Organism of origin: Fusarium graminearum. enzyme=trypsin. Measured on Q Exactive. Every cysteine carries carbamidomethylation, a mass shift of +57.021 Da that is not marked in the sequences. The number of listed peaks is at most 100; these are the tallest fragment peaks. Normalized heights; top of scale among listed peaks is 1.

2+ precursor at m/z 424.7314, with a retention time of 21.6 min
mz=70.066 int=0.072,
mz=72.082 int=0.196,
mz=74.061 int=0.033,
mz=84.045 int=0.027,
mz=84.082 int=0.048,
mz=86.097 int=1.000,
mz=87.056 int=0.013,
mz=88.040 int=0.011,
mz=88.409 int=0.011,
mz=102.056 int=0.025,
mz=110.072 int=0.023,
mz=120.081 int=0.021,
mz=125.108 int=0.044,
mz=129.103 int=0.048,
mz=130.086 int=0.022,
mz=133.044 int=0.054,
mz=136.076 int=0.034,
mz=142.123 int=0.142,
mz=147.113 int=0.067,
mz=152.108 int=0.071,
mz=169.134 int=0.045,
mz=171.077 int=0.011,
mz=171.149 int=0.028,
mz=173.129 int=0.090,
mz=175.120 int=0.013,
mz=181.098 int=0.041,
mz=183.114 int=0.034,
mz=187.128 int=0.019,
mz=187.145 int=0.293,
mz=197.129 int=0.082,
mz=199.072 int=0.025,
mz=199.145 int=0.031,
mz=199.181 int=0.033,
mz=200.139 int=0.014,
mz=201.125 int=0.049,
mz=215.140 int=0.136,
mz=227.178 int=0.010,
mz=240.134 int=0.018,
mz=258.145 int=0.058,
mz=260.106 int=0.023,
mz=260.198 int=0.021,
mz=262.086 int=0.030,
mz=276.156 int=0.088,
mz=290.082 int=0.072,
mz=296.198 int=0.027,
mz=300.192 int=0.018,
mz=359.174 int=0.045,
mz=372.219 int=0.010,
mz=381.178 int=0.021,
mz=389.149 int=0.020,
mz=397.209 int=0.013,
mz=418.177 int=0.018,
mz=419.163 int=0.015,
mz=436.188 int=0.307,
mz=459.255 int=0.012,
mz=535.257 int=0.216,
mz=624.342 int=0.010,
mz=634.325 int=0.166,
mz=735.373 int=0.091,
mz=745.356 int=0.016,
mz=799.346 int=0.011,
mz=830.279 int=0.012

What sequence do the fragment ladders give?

Charge 2+ and m/z 424.7314 put the neutral mass of the precursor at 847.448 Da.

y ions read from the C-terminal end; the starting point is water plus a proton (19.018):
y1 147.113: +128.095 = K
y2 276.156: +129.043 = E
y3 436.188: +160.032 = C(+57.02)
y4 535.257: +99.069 = V
y5 634.325: +99.068 = V
y6 735.373: +101.048 = T
Mass difference, last y ion to MH+: 113.08 = L/I

Matched to LTVVCEK, 847.447 Da calc. The masses do not tell L from I, so that choice is not read from the ladders.

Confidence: 0.99
Peak identities: imm(L/I) at 86.097; y3 at 436.188; a2 at 187.145; y4 at 535.257; imm(V) at 72.082; y5 at 634.325; b2 at 215.140; y6 at 735.373; int(TV-28) at 173.129; y2 at 276.156; b2-18 at 197.129; int(CE) at 290.082; y1 at 147.113; y2-18 at 258.145; imm(C(cam)) at 133.044; int(TV) at 201.125; y1-18 at 129.103; imm(K-17) at 84.082; int(VVC) at 359.174; int(TV-18) at 183.114; imm(T) at 74.061; int(VV) at 199.145; int(CE-28) at 262.086; int(VV-28) at 171.149; b3-18 at 296.198; imm(E-18) at 84.045; imm(E) at 102.056; int(VC) at 260.106; y1-17 at 130.086; int(VCE) at 389.149; int(TVV) at 300.192; y3-18 at 418.177; y3-17 at 419.163